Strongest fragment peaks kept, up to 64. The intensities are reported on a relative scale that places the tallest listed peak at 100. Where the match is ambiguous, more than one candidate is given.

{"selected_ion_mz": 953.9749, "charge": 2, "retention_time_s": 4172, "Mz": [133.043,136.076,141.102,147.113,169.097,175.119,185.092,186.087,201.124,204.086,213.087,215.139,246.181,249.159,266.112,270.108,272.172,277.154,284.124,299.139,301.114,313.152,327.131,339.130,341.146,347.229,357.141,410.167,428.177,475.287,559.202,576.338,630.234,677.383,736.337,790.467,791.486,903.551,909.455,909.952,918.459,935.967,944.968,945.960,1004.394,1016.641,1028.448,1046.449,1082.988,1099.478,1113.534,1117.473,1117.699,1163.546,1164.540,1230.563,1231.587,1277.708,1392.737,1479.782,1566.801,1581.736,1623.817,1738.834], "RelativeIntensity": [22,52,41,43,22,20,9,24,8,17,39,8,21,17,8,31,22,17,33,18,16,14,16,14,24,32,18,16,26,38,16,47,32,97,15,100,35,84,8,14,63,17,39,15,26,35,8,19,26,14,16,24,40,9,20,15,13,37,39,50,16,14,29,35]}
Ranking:
  APDGSSDC(cam)TLLLTTGATVK (99%)
Modifications: carbamidomethylation on C8 | Chemical formula: C79H135N21O31S | Monoisotopic mass: 1905.9354 Da | Bond coverage: 16 of 18 | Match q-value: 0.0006 | Species: Giardia intestinalis | Observed mass: 1905.935 Da | Termini: one end was not made by the enzyme | Order not fixed by the main ion series: C8-T9, G15-A16
Annotation: 147.113 y1, 246.181 y2, 347.229 y3, 475.287 y5, 576.338 y6, 677.383 y7, 790.467 y8, 903.551 y9, 1016.641 y10, 1277.708 y12, 1392.737 y13, 1479.782 y14, 1566.801 y15, 1623.817 y16, 1738.834 y17, 918.459 y18++, 169.097 b2, 284.124 b3, 341.146 b4, 428.177 b5, 630.234 b7, 1004.394 b10, 1117.473 b11, 1230.563 b12, 909.455 y18-H2O++, 909.952 y18-NH3++, 266.112 b3-H2O, 410.167 b5-H2O, 1099.478 b11-H2O, 141.102 a2, 313.152 a4, 944.968 prec-H2O++, 185.092 int(PD-CO), 201.124 int(TV), 213.087 int(PD), 215.139 int(TL), 270.108 int(PDG), 357.141 int(PDGS), 559.202 int(PDGSSD), 133.043 imm(C(cam))

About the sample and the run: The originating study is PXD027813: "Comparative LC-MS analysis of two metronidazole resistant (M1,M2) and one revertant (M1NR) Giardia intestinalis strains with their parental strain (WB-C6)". In terms of species, the sample is from Giardia lamblia ATCC 50803. Conditions of this sample: material: trophozoite cells; medium: TYI-S-33; strain: WB-C6; genotype: parental, metronidazole sensitive. Digestion protease: trypsin. The fragmentation method was HCD, and the measurements were made on Q Exactive Plus.